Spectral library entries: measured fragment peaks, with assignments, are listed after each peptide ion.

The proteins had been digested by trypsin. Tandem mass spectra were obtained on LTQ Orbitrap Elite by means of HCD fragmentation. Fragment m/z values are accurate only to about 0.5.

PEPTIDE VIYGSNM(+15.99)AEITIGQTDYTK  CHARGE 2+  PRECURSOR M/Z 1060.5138
	185.22 : 40 [a(2)]
	213.14 : 33 [b(2)]
	248.11 : 11 [y(2)]
	411.22 : 23 [y(3)]
	526.23 : 15 [y(4)]
	549.08 : 9
	551.33 : 10
	552.31 : 8
	569.23 : 12
	606.18 : 15
	615.19 : 8
	627.37 : 33 [y(5)]
	640.12 : 11
	658.31 : 8
	661.31 : 8
	670.09 : 8
	703.50 : 9
	705.28 : 8
	707.96 : 9
	730.97 : 11
	733.31 : 8
	738.24 : 8 [y(6)-NH3]
	739.08 : 12
	749.40 : 10
	750.33 : 8
	752.29 : 11
	753.70 : 13
	755.34 : 15 [y(6)]
	764.45 : 12 [b(7)-NH3]
	777.38 : 8
	780.59 : 10
	781.57 : 10 [b(7)]
	792.55 : 11
	795.38 : 9 [y(7)-NH3]
	811.14 : 9
	812.45 : 100 [y(7)]
	813.37 : 21 [y(7) 13C]
	824.73 : 8
	840.77 : 9
	852.40 : 9 [b(8)]
	864.52 : 13
	868.18 : 11
	881.62 : 11
	913.82 : 9
	925.53 : 44 [y(8)]
	926.70 : 14 [y(8) 13C]
	954.76 : 20 [y(17) 2+]
	962.57 : 12
	965.59 : 10
	981.55 : 15 [b(9)]
	983.44 : 8
	1008.59 : 9 [y(9)-H2O]
	1026.55 : 79 [y(9)]
	1027.51 : 46 [y(9) 13C]
	1028.82 : 13
	1139.69 : 50 [y(10)]
	1140.65 : 26 [y(10) 13C]
	1251.14 : 9
	1268.72 : 33 [y(11)]
	1269.73 : 19 [y(11) 13C]
	1339.78 : 46 [y(12)]
	1340.82 : 18 [y(12) 13C]
	1486.76 : 18 [y(13)]
	1687.91 : 10 [y(15)]
How sure: 0.99

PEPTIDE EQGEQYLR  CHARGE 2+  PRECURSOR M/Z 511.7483
	102.09 : 17 [a(1)]
	129.13 : 71
	130.11 : 11
	147.08 : 33
	159.03 : 7
	169.12 : 10
	175.12 : 37 [y(1)]
	187.07 : 26
	195.09 : 7
	212.10 : 15
	217.10 : 8
	222.07 : 8
	223.03 : 10
	240.14 : 78 [b(2)-H2O]
	241.14 : 20
	258.09 : 10 [b(2)]
	288.22 : 30 [y(2)]
	297.15 : 19 [b(3)-H2O]
	298.13 : 8
	353.18 : 8
	354.26 : 8
	371.23 : 11
	374.31 : 8
	381.19 : 8
	383.31 : 7 [y(6) 2+]
	399.14 : 6
	407.48 : 8
	409.18 : 11
	426.14 : 12 [b(4)-H2O]
	429.36 : 8
	438.26 : 14
	447.00 : 12
	451.33 : 47 [y(3)]
	452.30 : 10 [y(3) 13C]
	470.51 : 22
	471.34 : 7
	479.36 : 9
	484.97 : 10
	486.03 : 12
	493.47 : 20
	494.30 : 21
	502.51 : 89 [parent-H2O 2+]
	503.34 : 18
	522.28 : 11
	562.30 : 14 [y(4)-NH3]
	579.34 : 44 [y(4)]
	580.31 : 15 [y(4) 13C]
	587.38 : 7
	606.26 : 12
	651.31 : 25
	652.34 : 14
	700.42 : 14
	708.46 : 20 [y(5)]
	734.34 : 9
	735.44 : 7
	747.44 : 8 [y(6)-H2O]
	748.38 : 8 [y(6)-NH3]
	764.50 : 33
	765.48 : 100 [y(6)]
	766.43 : 36 [y(6) 13C]
	778.39 : 9
	809.50 : 12
	848.44 : 9 [b(7)]
	876.43 : 6 [y(7)-NH3]
How sure: 0.99